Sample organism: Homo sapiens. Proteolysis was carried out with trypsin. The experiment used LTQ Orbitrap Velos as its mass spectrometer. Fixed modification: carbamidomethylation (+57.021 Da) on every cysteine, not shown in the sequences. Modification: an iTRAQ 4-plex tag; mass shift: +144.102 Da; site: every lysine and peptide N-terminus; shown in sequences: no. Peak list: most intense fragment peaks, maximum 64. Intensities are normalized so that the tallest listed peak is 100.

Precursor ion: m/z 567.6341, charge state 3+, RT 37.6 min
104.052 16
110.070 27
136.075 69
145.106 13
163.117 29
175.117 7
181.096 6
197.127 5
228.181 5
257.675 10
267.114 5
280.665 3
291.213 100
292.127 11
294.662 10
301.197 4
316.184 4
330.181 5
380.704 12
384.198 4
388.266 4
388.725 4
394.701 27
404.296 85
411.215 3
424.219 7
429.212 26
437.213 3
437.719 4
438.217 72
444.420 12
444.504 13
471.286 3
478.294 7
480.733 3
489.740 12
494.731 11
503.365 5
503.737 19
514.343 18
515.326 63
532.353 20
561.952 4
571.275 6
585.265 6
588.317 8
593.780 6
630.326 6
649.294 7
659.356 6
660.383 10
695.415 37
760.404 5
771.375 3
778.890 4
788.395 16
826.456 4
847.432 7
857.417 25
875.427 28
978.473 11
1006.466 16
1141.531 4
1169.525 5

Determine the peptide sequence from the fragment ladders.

Neutral mass 1699.880 Da (precursor m/z 567.6341, 3+).

y series from the C-terminal end, starting value H2O + H+ (19.018):
y1 291.213: +272.195 = K(+144.10)
y2 404.296: +113.083 = L/I
y3 532.353: +128.057 = Q
y4 695.415: +163.062 = Y
y5 826.456: +131.041 = M
Beyond the last y ion, up to the whole peptide (MH+): 874.43 = unidentified residues

b series read N-terminus first; origin at a proton (1.007):
b? 588.317: +587.310 = unidentified residues
b? 659.356: +71.039 = A
b? 788.395: +129.039 = E
b? 875.427: +87.032 = S
b? 1006.466: +131.039 = M
b? 1169.525: +163.059 = Y
Taking water and the last b ion from MH+ leaves 513.35 = unidentified residues

Putting the steps together: [gap 587.310]AESMYQLK. This is not a full sequence. L = Leu or Ile.

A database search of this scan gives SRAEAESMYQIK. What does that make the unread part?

587.310: (+144.10)-SRAE, 587.315 by calculation
Whole peptide: calculated 1699.881 Da, measured 1699.880.

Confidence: confident, 99%
Assigned peaks:
- y1, 291.213
- y2, 404.296
- y3, 532.353
- y4, 695.415
- y5, 826.456
- b4, 588.317
- b4++, 294.662
- b5, 659.356
- b5++, 330.181
- b6, 788.395
- b6++, 394.701
- b7, 875.427
- b7++, 438.217
- b8, 1006.466
- b8++, 503.737
- b9, 1169.525
- b9++, 585.265
- b10++, 649.294
- y3-H2O, 514.343
- y3-NH3, 515.326
- b6-NH3, 771.375
- b7-H2O, 857.417
- b7-H2O++, 429.212
- b8-H2O++, 494.731
- a6, 760.404
- a7, 847.432
- a8, 978.473
- a9, 1141.531
- precursor-NH3+++, 561.952
- YQ internal, 292.127
- M immonium, 104.052
- Y immonium, 136.075
- tag ion, 145.106